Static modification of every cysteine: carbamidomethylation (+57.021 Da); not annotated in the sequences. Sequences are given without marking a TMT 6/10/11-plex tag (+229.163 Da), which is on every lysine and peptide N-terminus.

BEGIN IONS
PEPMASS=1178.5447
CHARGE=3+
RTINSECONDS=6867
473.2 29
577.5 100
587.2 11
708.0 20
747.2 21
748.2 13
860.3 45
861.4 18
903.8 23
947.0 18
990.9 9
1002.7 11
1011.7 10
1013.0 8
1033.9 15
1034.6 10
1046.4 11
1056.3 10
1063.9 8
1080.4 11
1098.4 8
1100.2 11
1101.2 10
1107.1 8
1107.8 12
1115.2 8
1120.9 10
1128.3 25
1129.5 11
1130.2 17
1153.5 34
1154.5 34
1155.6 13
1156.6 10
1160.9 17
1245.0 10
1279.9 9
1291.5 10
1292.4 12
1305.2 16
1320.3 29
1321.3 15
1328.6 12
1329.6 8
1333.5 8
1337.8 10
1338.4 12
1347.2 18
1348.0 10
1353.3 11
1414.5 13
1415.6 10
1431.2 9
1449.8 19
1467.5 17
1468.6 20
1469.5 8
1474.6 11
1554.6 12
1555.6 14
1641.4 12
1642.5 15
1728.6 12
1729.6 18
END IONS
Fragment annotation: y2 = 473.2 | y8²⁺ = 577.5 | y3 = 587.2 | y4 = 747.2 | y4+i = 748.2 | y5 = 860.3 | y5+i = 861.4 | y15²⁺ = 947.0 | y16²⁺ = 990.9 | y17²⁺ = 1033.9 | b20-H3PO4²⁺ or y18-H2O²⁺ = 1098.4 | b9 = 1100.2 | y8 = 1153.5 | a11 = 1292.4 | b11 = 1320.3 | b11+i = 1321.3 | b24-H2O²⁺ = 1328.6 | y23²⁺ = 1333.5 | y11 = 1414.5 | y11+i = 1415.6 | b12 = 1467.5 | b13 = 1554.6 | b13+i = 1555.6 | b14 = 1641.4 | b14+i = 1642.5
Possible identities:
1. SSMSSCGSSGYFSSS(+79.97)PTLSSSPPVLCNPK 30%
2. SSMSSCGSSGYFSSSPTLSSS(+79.97)PPVLCNPK 20%
3. SSMSSCGSSGYFSSSPTLSS(+79.97)SPPVLCNPK 15%
4. SSMSSCGSSGYFSSSPT(+79.97)LSSSPPVLCNPK 10%
The doubt is over which residue is modified.
Measured neutral mass: 3532.612 Da

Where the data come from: The analysed material came from Mus musculus. Recorded for this sample: strain: Collaborative Cross strains (mixed in multiplex); material: liver; treatment: fasted 6 hours; extract: Fe-NTA phosphopeptide enrichment; multiplexed samples: male and female mice of 58 Collaborative Cross strains plus pooled reference. The peptides result from digestion with trypsin. Precursor fragmentation: CID. Fragments were measured at unit resolution, so match them within 0.5 m/z.